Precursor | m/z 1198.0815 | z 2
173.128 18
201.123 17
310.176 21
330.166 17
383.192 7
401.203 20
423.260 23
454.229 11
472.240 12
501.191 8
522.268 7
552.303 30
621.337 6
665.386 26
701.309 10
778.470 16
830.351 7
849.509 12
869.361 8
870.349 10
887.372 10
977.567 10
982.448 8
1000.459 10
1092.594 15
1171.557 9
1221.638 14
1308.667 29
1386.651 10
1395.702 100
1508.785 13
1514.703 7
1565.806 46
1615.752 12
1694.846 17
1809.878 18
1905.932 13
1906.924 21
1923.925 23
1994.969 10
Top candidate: SIEAANDEGISSEDQALLELYK
Probability: 99%
Formula: C102H163N25O41 | Calculated monoisotopic mass: 2394.1438 Da | Mass error: +1.9 ppm | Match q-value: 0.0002 | Precursor neutral mass: 2394.148 Da | Order not shown by the fragments: S1-I2, Y21-K22
Peaks accounted for: 310.176 y2 +YK, 423.260 y3 +L, 552.303 y4 +E, 665.386 y5 +L, 778.470 y6 +L, 849.509 y7 +A, 977.567 y8 +Q, 1092.594 y9 +D, 1221.638 y10 +E, 1308.667 y11 +S, 1395.702 y12 +S, 1508.785 y13 +I, 1565.806 y14 +G, 1694.846 y15 +E, 1809.878 y16 +D, 1923.925 y17 +N, 1994.969 y18 +A, 201.123 b2 +SI, 330.166 b3 +E, 401.203 b4 +A, 472.240 b5 +A, 701.309 b7 +ND, 830.351 b8 +E, 887.372 b9 +G, 1000.459 b10 +I, 383.192 b4-18, 454.229 b5-18, 869.361 b9-18, 870.349 b9-17, 982.448 b10-18, 173.128 a2

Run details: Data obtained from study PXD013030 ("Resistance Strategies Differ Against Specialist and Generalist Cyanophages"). The sample: organism: Synechococcus; treatment: cyanophage infection. Proteins were digested with trypsin. The instrument was Q Exactive, and the fragmentation method was HCD.